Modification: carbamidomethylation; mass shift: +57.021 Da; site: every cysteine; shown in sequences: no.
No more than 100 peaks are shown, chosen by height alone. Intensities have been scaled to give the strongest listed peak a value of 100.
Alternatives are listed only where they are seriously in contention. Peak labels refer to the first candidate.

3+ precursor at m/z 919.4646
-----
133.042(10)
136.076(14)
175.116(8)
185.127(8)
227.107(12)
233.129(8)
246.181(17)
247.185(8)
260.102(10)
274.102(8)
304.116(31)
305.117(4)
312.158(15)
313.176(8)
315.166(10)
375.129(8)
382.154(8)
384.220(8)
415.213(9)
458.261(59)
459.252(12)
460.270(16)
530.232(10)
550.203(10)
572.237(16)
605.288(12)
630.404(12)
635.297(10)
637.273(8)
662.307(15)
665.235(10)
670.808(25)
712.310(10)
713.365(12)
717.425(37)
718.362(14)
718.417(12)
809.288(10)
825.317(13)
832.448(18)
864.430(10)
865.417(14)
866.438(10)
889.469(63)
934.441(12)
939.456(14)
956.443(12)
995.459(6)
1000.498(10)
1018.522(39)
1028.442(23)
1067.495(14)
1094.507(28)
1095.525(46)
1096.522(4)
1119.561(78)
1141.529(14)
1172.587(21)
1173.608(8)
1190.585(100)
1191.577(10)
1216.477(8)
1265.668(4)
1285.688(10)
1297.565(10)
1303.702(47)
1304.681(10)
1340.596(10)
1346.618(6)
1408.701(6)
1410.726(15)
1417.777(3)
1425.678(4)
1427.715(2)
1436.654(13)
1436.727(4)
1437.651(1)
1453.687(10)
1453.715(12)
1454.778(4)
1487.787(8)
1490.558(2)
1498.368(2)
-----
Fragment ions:
175.116: y(1)
630.404: y(6)
717.425: y(7)
832.448: y(8)
889.469: y(9)
1018.522: y(10)
1119.561: y(11)
1190.585: y(12)
1303.702: y(13)
1487.787: y(15)
260.102: b(3)
1028.442: b(10)
1141.529: b(11)
635.297: b(12)++
1340.596: b(13)
670.808: b(13)++
1453.687: b(14)
934.441: b(18)++
1000.498: y(10)-H2O
1172.587: y(12)-H2O
1285.688: y(13)-H2O
662.307: b(13)-NH3++
1436.654: b(14)-NH3
718.362: b(14)-H2O++
185.127: AL internal
1437.651: b(14)-NH3 13C
Best candidate: AMGFGNQHANLQALIATEGDSSAAILR
Probability correct: 0.99
Chemical formula: C117H190N36O39S | Calculated monoisotopic mass: 2755.3712 Da | Precursor error: +0.3 ppm | Share of listed intensity explained: 49% | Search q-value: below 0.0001 | Residues whose order the peaks leave open: A1-G3, F4-N10, S22-L26

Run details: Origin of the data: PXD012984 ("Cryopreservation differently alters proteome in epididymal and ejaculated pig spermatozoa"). Sample from Sus scrofa domesticus. Sperm pellets extracted in urea/thiourea/CHAPS buffer, cleaned by 1D SDS-PAGE, in-gel trypsin digestion; nanoLC C18 180 min gradient on TripleTOF 5600, data-dependent acquisition for the spectral library and SWATH for quantification. Sample details: material: spermatozoa. Digestion enzyme: trypsin. MS instrument: TripleTOF 5600.